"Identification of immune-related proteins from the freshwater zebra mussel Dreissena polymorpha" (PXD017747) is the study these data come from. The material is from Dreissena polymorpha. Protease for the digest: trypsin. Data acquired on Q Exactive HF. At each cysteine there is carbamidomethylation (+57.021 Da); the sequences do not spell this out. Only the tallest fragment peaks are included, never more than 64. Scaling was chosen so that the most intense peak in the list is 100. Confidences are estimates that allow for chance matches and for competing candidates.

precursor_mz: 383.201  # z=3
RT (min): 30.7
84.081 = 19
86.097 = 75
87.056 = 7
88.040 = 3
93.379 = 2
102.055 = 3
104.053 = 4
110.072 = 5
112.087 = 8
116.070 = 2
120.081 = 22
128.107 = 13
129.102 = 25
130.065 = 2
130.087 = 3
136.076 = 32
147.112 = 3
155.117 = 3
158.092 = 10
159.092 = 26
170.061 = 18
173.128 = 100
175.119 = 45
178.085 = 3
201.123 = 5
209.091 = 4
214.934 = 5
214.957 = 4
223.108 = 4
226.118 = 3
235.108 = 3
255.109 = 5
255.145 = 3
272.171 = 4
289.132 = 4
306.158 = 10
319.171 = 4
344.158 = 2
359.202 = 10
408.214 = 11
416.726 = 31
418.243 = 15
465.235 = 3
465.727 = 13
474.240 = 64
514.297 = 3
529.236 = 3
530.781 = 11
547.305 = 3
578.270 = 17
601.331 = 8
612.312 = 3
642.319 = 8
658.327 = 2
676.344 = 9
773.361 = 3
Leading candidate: SIDREQLMR
Confidence: secure, 99%
Modifications: none
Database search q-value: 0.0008
Organism: Dreissena polymorpha
Order not fixed by the main ion series: Q6-L7
Annotation:
84.081 = 19 unknown
86.097 = 75 imm(L/I)
87.056 = 7 unknown
88.040 = 3 imm(D)
93.379 = 2 unknown
102.055 = 3 imm(E)
104.053 = 4 imm(M)
110.072 = 5 unknown
112.087 = 8 imm(R-17)
116.070 = 2 unknown
120.081 = 22 unknown
128.107 = 13 unknown
129.102 = 25 unknown
130.065 = 2 unknown
130.087 = 3 unknown
136.076 = 32 unknown
147.112 = 3 unknown
155.117 = 3 unknown
158.092 = 10 y1-17
159.092 = 26 unknown
170.061 = 18 unknown
173.128 = 100 a2
175.119 = 45 y1
178.085 = 3 unknown
201.123 = 5 b2
209.091 = 4 unknown
214.934 = 5 unknown
214.957 = 4 unknown
223.108 = 4 unknown
226.118 = 3 unknown
235.108 = 3 unknown
255.109 = 5 unknown
255.145 = 3 unknown
272.171 = 4 unknown
289.132 = 4 y2-17
306.158 = 10 y2
319.171 = 4 unknown
344.158 = 2 unknown
359.202 = 10 unknown
408.214 = 11 y6-17^2
416.726 = 31 y6^2
418.243 = 15 unknown
465.235 = 3 y7-18^2
465.727 = 13 y7-17^2
474.240 = 64 y7^2
514.297 = 3 unknown
529.236 = 3 internal DREQ
530.781 = 11 y8^2
547.305 = 3 y4
578.270 = 17 unknown
601.331 = 8 unknown
612.312 = 3 unknown
642.319 = 8 unknown
658.327 = 2 y5-18
676.344 = 9 y5
773.361 = 3 unknown